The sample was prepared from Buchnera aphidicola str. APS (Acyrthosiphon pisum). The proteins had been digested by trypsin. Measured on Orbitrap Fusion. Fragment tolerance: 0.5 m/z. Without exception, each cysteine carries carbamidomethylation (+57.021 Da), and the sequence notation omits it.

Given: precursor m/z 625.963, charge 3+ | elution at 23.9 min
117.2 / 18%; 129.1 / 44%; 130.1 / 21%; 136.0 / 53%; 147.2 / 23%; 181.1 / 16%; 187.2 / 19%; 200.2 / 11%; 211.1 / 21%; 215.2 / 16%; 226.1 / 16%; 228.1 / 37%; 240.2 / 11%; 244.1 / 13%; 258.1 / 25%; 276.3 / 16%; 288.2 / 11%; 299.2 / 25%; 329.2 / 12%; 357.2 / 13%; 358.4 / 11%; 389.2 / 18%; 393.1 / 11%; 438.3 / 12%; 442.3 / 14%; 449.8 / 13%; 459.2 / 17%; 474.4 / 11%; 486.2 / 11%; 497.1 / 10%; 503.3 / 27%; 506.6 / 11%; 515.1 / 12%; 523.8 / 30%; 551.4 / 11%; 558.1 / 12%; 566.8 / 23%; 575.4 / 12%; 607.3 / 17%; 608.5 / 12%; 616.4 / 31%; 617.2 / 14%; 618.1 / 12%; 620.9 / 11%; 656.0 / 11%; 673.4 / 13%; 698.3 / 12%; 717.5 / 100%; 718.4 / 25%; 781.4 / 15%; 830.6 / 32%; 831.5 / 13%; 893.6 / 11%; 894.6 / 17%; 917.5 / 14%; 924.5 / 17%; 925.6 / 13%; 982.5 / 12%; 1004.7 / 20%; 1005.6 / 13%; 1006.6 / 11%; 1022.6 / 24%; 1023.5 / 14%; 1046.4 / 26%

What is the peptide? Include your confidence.
1. NM(ox)SHTESNELTLNLEK	98%

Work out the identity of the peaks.
ion	m/z
y1	147.2
y2	276.3
y3	389.2
y4	503.3
y5	616.4
y6	717.5
y7	830.6
b4	486.2
b8(2+)	459.2
b9	1046.4
b9(2+)	523.8
y1-H2O	129.1
y2-H2O	258.1
b6-H2O	698.3
y6 13C	718.4
y7 13C	831.5